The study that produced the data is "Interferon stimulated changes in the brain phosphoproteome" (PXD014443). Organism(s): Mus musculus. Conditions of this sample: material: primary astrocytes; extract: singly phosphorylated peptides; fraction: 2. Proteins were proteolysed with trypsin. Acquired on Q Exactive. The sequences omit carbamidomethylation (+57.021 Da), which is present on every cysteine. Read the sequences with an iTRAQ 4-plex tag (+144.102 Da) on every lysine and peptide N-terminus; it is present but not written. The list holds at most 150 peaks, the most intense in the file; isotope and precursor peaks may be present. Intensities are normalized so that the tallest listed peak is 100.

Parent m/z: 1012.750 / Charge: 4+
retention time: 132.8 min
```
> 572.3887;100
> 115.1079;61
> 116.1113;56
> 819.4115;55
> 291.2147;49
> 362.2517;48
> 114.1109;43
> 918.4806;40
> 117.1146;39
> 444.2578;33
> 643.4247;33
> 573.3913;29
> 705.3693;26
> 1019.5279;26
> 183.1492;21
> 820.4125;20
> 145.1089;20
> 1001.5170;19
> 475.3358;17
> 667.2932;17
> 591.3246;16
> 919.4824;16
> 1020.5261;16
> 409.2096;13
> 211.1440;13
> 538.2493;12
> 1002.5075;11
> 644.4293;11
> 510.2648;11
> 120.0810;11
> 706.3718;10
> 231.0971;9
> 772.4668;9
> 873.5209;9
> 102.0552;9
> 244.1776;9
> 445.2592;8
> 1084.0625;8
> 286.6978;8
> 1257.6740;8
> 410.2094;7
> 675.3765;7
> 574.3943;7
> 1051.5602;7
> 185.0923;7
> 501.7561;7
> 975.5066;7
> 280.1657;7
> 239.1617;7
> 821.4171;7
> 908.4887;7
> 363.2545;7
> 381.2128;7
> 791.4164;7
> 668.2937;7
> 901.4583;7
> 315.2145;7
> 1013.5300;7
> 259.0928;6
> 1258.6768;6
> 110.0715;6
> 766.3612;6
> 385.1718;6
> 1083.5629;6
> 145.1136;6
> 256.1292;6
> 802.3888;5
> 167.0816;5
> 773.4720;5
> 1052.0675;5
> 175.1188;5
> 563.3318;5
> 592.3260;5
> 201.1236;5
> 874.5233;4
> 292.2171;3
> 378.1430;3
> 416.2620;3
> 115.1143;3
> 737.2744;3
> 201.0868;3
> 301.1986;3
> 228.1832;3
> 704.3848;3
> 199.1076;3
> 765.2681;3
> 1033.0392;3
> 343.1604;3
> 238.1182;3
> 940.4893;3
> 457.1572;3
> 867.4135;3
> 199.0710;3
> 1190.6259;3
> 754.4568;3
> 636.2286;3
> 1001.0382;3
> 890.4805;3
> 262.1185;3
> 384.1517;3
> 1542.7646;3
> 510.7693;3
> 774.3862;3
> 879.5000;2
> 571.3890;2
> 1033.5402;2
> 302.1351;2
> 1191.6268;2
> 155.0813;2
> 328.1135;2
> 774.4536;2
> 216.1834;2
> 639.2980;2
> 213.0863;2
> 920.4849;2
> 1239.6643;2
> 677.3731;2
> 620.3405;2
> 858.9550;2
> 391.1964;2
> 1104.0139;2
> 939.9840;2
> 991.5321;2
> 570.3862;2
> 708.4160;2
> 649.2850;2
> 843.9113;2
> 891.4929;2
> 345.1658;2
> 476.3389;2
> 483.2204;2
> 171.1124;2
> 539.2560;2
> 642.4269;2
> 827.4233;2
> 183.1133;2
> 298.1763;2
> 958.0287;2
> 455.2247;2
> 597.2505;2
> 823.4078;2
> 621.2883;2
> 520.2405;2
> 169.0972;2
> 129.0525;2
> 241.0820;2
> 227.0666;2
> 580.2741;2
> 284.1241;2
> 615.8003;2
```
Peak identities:
y4 572.3887
tag reporter 115.1079
tag reporter 116.1113
b6 819.4115
y1 291.2147
y2 362.2517
tag reporter 114.1109
b7 918.4806
tag reporter 117.1146
b3 444.2578
y5 643.4247
y4 13C 573.3913
b5 705.3693
b8 1019.5279
PL-CO internal 183.1492
b6 13C 820.4125
whole tag 145.1089
b8-H2O 1001.5170
y3 475.3358
b4 591.3246
b7 13C 919.4824
b8 13C 1020.5261
PL internal 211.1440
b8-NH3 1002.5075
y5 13C 644.4293
imm F 120.0810
b5 13C 706.3718
ET internal 231.0971
y6 772.4668
y7 873.5209
imm E 102.0552
b1 244.1776
b3 13C 445.2592
y18++ 13C 1084.0625
y4++ 286.6978
y11 1257.6740
y4 13C2 574.3943
y18-CH4SO++ 1051.5602
SP internal 185.0923
VTP-H2O internal 280.1657
b6 13C2 821.4171
y2 13C 363.2545
a6 791.4164
b7-NH3 901.4583
b2 315.2145
EE internal 259.0928
y11 13C 1258.6768
PSAE internal 385.1718
y18++ 1083.5629
PSA internal 256.1292
b6-NH3 802.3888
SP-H2O internal 167.0816
y6 13C 773.4720
y18-CH4SO++ 13C 1052.0675
a4 563.3318
b4 13C 592.3260
VT internal 201.1236
y7 13C 874.5233
y1 13C 292.2171
PLS(ph) internal 378.1430
a3 416.2620
tag reporter 115.1143
AE internal 201.0868
TP internal 199.1076
PLS(ph)EEE internal 765.2681
y17++ 1033.0392
SPSA internal 343.1604
PSA-H2O internal 238.1182
y15++ 13C 940.4893
y6-H2O 754.4568
PLS(ph)EE internal 636.2286
y17-CH4SO++ 1001.0382
a7 890.4805
FN internal 262.1185
y17++ 13C 1033.5402
AET internal 302.1351
a1 216.1834
ET-H2O internal 213.0863
b7 13C2 920.4849
y11-H2O 1239.6643
a5 677.3731
y11-H2O++ 620.3405
y15++ 939.9840
a8 991.5321
y3 13C 476.3389
TP-CO internal 171.1124
VT-H2O internal 183.1133
VTP internal 298.1763
AP internal 169.0972
EE-H2O internal 241.0820
AET-H2O internal 284.1241
Putative IDs:
  VAEFNNVTPLS(ph)EEEVTSVKDM(ox)SPSAETEAPLAK | 0.85
  VAEFNNVTPLSEEEVT(ph)SVKDM(ox)SPSAETEAPLAK | 0.05
Theoretical neutral mass: 4046.9649 Da
Intensity explained: 83%
Cleavages seen: 19 of 32
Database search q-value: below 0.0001
Protein match: Microtubule-associated protein 4 (Map4, P27546)
Position in protein: 496-528
Organism: Mus musculus
Precursor neutral mass: 4046.971 Da
Order taken from the database: P9-V15, S17-V18, K19-S22, P23-E26